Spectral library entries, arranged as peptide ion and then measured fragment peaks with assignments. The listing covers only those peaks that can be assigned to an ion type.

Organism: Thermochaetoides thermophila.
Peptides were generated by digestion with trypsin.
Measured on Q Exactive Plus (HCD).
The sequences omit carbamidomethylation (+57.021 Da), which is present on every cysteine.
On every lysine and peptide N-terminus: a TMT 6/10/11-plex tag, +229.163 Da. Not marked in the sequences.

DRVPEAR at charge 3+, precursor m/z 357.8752
x:112.087, rel:271, ion:imm(R-NH3)
x:158.092, rel:208, ion:y1-NH3
x:175.118, rel:661, ion:y1
x:229.128, rel:112, ion:y2-NH3
x:230.170, rel:496, ion:cleaved tag
x:236.629, rel:182, ion:y4²⁺
x:246.155, rel:796, ion:y2
x:251.152, rel:499, ion:b2²⁺
x:298.138, rel:54, ion:int. PEA
x:300.685, rel:97, ion:b3²⁺
x:345.196, rel:272, ion:b1
x:349.210, rel:82, ion:b4²⁺
x:364.212, rel:190, ion:y6²⁺
x:375.197, rel:213, ion:y3
x:413.733, rel:223, ion:b5²⁺
x:455.225, rel:138, ion:y4-NH3
x:472.250, rel:1000, ion:y4
x:484.270, rel:548, ion:b2-NH3
x:571.316, rel:127, ion:y5
x:583.339, rel:211, ion:b3-NH3
x:710.392, rel:52, ion:y6-NH3
Reliability: 99%

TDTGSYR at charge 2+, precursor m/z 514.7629
x:112.087, rel:84, ion:imm(R-NH3)
x:136.075, rel:350, ion:imm(Y)
x:158.092, rel:227, ion:y1-NH3
x:175.119, rel:812, ion:y1
x:230.170, rel:505, ion:cleaved tag
x:303.222, rel:35, ion:a1
x:321.155, rel:193, ion:y2-NH3
x:331.218, rel:93, ion:b1
x:338.181, rel:31, ion:y2
x:408.188, rel:34, ion:y3-NH3
x:446.244, rel:727, ion:b2
x:482.234, rel:68, ion:y4
x:505.757, rel:311, ion:prec-H2O²⁺
x:547.292, rel:91, ion:b3
x:565.272, rel:34, ion:y5-H2O
x:583.282, rel:1000, ion:y5
x:604.313, rel:268, ion:b4
x:663.350, rel:193, ion:a5
x:673.334, rel:170, ion:b5-H2O
x:691.345, rel:708, ion:b5
x:698.309, rel:139, ion:y6
x:826.414, rel:191, ion:a6
x:836.400, rel:83, ion:b6-H2O
x:854.408, rel:209, ion:b6
Reliability: 99%

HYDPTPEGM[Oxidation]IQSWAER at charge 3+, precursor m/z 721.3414
x:110.071, rel:43, ion:imm(H)
x:136.075, rel:49, ion:imm(Y)
x:171.112, rel:80, ion:int. PT-CO
x:175.118, rel:108, ion:y1
x:181.096, rel:28, ion:int. PT-H2O
x:199.107, rel:131, ion:int. PT
x:205.063, rel:32, ion:int. GM[Oxidation]
x:227.102, rel:122, ion:int. PE
x:230.169, rel:232, ion:cleaved tag
x:284.123, rel:160, ion:int. PEG
x:304.160, rel:38, ion:y2
x:323.162, rel:345, ion:b3²⁺
x:339.233, rel:27, ion:a1
x:367.228, rel:141, ion:b1
x:371.688, rel:69, ion:b4²⁺
x:375.198, rel:63, ion:y3
x:413.207, rel:107, ion:b5-H2O²⁺
x:422.211, rel:43, ion:b5²⁺
x:431.157, rel:99, ion:int. PEGM[Oxidation]
x:530.290, rel:114, ion:b2
x:544.243, rel:33, ion:int. PEGM[Oxidation]I
x:554.767, rel:49, ion:b8-H2O²⁺
x:561.276, rel:95, ion:y4
x:563.771, rel:101, ion:b8²⁺
x:628.308, rel:104, ion:y11-CH4SO²⁺
x:637.290, rel:43, ion:b9²⁺
x:645.318, rel:1000, ion:b3
x:648.308, rel:282, ion:y5
x:651.300, rel:32, ion:y11-H2O²⁺
x:660.304, rel:166, ion:y11²⁺
x:700.012, rel:26, ion:prec-CH4SO³⁺
x:742.370, rel:69, ion:b4
x:758.358, rel:42, ion:y6-H2O
x:759.340, rel:75, ion:y6-NH3
x:776.367, rel:380, ion:y6
x:815.423, rel:166, ion:a5
x:825.407, rel:151, ion:b5-H2O
x:843.418, rel:545, ion:b5
x:889.450, rel:239, ion:y7
x:972.485, rel:58, ion:y8-CH4SO
x:1029.508, rel:289, ion:y9-CH4SO
x:1036.482, rel:35, ion:y8
x:1069.513, rel:37, ion:b7
x:1093.507, rel:184, ion:y9
x:1126.529, rel:42, ion:b8
x:1158.549, rel:110, ion:y10-CH4SO
x:1222.547, rel:76, ion:y10
x:1255.604, rel:309, ion:y11-CH4SO
x:1273.565, rel:25, ion:b9
x:1319.603, rel:161, ion:y11
Reliability: 99%

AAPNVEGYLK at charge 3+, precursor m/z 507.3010
x:102.055, rel:48, ion:imm(E)
x:136.075, rel:298, ion:imm(Y)
x:169.060, rel:11, ion:int. EG-H2O
x:187.071, rel:12, ion:int. EG
x:193.097, rel:67, ion:int. GY-CO
x:201.123, rel:10, ion:int. VE-CO
x:212.103, rel:37, ion:int. PN
x:221.092, rel:19, ion:int. GY
x:229.118, rel:24, ion:int. VE
x:230.170, rel:110, ion:cleaved tag
x:245.183, rel:13, ion:y2²⁺
x:286.139, rel:11, ion:int. VEG
x:301.206, rel:47, ion:b1
x:344.249, rel:23, ion:a2
x:372.243, rel:368, ion:b2
x:376.274, rel:595, ion:y1
x:469.297, rel:14, ion:b3
x:489.359, rel:542, ion:y2
x:555.345, rel:61, ion:a4
x:583.339, rel:1000, ion:b4
x:652.422, rel:133, ion:y3
x:654.413, rel:115, ion:a5
x:665.380, rel:11, ion:b5-NH3
x:682.407, rel:245, ion:b5
x:709.443, rel:518, ion:y4
x:783.454, rel:16, ion:a6
x:811.450, rel:82, ion:b6
x:820.475, rel:64, ion:y5-H2O
x:838.486, rel:135, ion:y5
x:851.448, rel:20, ion:b7-NH3
x:868.471, rel:242, ion:b7
x:1003.544, rel:15, ion:a8
x:1031.532, rel:25, ion:b8
Reliability: 99%

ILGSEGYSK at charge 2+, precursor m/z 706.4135
x:136.075, rel:87, ion:imm(Y)
x:230.170, rel:1000, ion:cleaved tag
x:315.258, rel:382, ion:a1
x:343.253, rel:712, ion:b1
x:376.275, rel:323, ion:y1
x:428.342, rel:42, ion:a2
x:456.337, rel:372, ion:b2
x:463.307, rel:254, ion:y2
x:513.359, rel:155, ion:b3
x:572.399, rel:29, ion:a4
x:600.394, rel:122, ion:b4
x:626.370, rel:101, ion:y3
x:683.392, rel:385, ion:y4
x:729.431, rel:201, ion:b5
x:786.456, rel:129, ion:b6
x:794.424, rel:28, ion:y5-H2O
x:812.436, rel:138, ion:y5
x:899.467, rel:174, ion:y6
x:921.526, rel:69, ion:a7
x:949.518, rel:148, ion:b7
x:956.487, rel:588, ion:y7
x:1036.551, rel:88, ion:b8
x:1051.567, rel:34, ion:y8-H2O
x:1069.571, rel:815, ion:y8
Reliability: 99%

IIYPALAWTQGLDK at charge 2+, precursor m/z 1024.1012
x:136.075, rel:52, ion:imm(Y)
x:159.091, rel:70, ion:imm(W)
x:230.169, rel:1000, ion:cleaved tag
x:315.258, rel:342, ion:a1
x:343.253, rel:799, ion:b1
x:376.274, rel:719, ion:y1
x:428.341, rel:94, ion:a2
x:456.337, rel:922, ion:b2
x:491.301, rel:220, ion:y2
x:539.298, rel:33, ion:int. PALAW
x:591.404, rel:205, ion:a3
x:604.385, rel:68, ion:y3
x:619.400, rel:911, ion:b3
x:661.407, rel:274, ion:y4
x:716.453, rel:52, ion:b4
x:759.494, rel:40, ion:a5
x:772.437, rel:45, ion:y5-NH3
x:787.490, rel:190, ion:b5
x:789.465, rel:132, ion:y5
x:872.495, rel:36, ion:y6-H2O
x:872.583, rel:45, ion:a6
x:890.513, rel:296, ion:y6
x:900.580, rel:178, ion:b6
x:971.609, rel:270, ion:b7
x:1015.096, rel:57, ion:prec-H2O²⁺
x:1015.592, rel:106, ion:prec-NH3²⁺
x:1058.586, rel:49, ion:y7-H2O
x:1076.592, rel:389, ion:y7
x:1147.627, rel:330, ion:y8
x:1157.696, rel:51, ion:b8
x:1258.726, rel:34, ion:b9
x:1260.707, rel:128, ion:y9
x:1386.796, rel:33, ion:b10
x:1410.785, rel:80, ion:y11-H2O
x:1428.803, rel:703, ion:y11
x:1591.861, rel:209, ion:y12
x:1671.919, rel:57, ion:b13
x:1672.923, rel:73, ion:b13 13C
x:1704.939, rel:109, ion:y13
Reliability: 99%